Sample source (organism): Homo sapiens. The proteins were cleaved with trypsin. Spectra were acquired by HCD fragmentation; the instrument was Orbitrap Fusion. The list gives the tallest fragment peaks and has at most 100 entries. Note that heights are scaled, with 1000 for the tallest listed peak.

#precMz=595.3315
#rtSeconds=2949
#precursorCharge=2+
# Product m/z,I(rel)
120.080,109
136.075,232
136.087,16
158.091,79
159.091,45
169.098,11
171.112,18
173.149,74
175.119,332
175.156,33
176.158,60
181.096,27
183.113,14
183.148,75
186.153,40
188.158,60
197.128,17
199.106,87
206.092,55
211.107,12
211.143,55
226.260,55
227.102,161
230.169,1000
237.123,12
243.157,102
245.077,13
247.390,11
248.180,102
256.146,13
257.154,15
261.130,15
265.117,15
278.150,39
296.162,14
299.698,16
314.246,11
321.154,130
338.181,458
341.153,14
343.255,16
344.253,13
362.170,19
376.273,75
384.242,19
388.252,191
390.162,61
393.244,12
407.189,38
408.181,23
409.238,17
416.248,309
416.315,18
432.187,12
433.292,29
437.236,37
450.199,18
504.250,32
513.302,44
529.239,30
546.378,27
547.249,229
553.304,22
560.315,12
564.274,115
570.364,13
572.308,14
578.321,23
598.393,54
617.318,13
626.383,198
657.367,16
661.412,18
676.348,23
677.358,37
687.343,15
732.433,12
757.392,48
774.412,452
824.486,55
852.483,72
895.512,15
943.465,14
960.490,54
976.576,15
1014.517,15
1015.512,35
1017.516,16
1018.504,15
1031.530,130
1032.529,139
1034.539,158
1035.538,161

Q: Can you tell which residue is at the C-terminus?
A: Arginine (R).

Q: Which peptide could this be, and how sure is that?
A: (tmt)-WPLPEYR
Estimated confidence: secure

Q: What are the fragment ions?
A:
136.075: Imm-Y
158.091: y1-NH3
159.091: Imm-W
175.119: y1
183.148: internal PL-CO
199.106: internal PE-CO
211.143: internal PL
227.102: internal PE
230.169: tag ion
321.154: y2-NH3
338.181: y2
388.252: a1
390.162: internal PEY
416.248: b1
437.236: internal PLPE
450.199: y3-NH3
513.302: b2
547.249: y4-NH3
564.274: y4
598.393: a3
626.383: b3
677.358: y5
757.392: y6-NH3
774.412: y6
824.486: a5
852.483: b5

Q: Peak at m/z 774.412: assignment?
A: What appears at m/z 774.412 is y6, namely the last 6 residues (PLPEYR), charge 1+.

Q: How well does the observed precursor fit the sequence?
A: The computed m/z is 595.3320; the error is therefore -0.8 ppm.